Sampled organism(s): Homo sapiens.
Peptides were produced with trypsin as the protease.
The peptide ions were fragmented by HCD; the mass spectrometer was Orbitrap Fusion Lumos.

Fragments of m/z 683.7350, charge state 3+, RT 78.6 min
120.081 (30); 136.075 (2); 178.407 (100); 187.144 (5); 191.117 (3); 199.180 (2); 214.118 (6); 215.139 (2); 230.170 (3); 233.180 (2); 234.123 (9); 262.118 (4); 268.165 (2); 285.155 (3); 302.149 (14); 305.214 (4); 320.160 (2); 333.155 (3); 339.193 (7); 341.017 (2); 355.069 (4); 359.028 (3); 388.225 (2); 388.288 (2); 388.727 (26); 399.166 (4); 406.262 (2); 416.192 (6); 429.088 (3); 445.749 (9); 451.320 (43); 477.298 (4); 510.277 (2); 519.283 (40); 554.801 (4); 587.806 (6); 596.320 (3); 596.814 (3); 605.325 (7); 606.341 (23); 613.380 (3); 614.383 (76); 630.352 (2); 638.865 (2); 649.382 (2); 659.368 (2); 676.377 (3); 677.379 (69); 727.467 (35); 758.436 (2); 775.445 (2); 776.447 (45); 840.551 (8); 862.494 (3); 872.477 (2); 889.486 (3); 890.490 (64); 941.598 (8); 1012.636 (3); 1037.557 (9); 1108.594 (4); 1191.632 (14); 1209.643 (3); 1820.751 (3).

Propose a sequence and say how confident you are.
{"(tmtpro)-TAEAVNFATLLYK(tmtpro)": 0.99}

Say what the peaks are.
[(120.08, "immonium F"), (136.08, "immonium Y"), (187.14, "int TL-CO"), (214.12, "int VN"), (215.14, "int TL"), (234.12, "int NF-CO"), (262.12, "int NF"), (285.16, "int AVN"), (302.15, "int FAT-H2O"), (305.21, "whole tag"), (320.16, "int FAT"), (333.16, "int NFA"), (406.26, "b1"), (451.32, "y1"), (477.30, "b2"), (606.34, "b3"), (614.38, "y2"), (649.38, "a4"), (659.37, "b4-H2O"), (677.38, "b4"), (727.47, "y3"), (758.44, "b5-H2O"), (776.45, "b5"), (840.55, "y4"), (862.49, "a6"), (872.48, "b6-H2O"), (890.49, "b6"), (941.60, "y5"), (1012.64, "y6"), (1037.56, "b7"), (1108.59, "b8"), (1191.63, "b9-H2O"), (1209.64, "b9")]

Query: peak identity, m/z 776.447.
m/z 776.447 is due to b5, that is, the first 5 residues (TAEAV), charge 1+.